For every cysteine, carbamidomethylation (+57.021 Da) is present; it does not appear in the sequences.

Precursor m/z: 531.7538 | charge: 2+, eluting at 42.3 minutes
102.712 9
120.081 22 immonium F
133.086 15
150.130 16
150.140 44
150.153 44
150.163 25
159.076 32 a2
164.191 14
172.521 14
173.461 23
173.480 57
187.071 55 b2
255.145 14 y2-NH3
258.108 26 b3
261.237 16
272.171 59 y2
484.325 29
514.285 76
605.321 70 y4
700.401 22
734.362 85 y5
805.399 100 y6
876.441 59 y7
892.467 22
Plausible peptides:
1. DAAAEFWPR | 0.99
Bond coverage: 5 of 8
Species: Schizosaccharomyces japonicus
Neutral mass: 1061.493 Da
Stretches of unproven order: D1-A2, F6-W7, P8-R9

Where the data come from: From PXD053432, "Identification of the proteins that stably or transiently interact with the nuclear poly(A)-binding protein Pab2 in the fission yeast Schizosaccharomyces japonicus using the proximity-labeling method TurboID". The sample material stems from Schizosaccharomyces japonicus. Sample details: material: vegetative cells; genotype: Pab2-TurboID fusion; treatment: bait: Pab2-TurboID proximity labeling; extract: streptavidin enrichment of biotinylated proteins. Digestion of the proteins employed trypsin. Data were collected with HCD fragmentation on Orbitrap Fusion.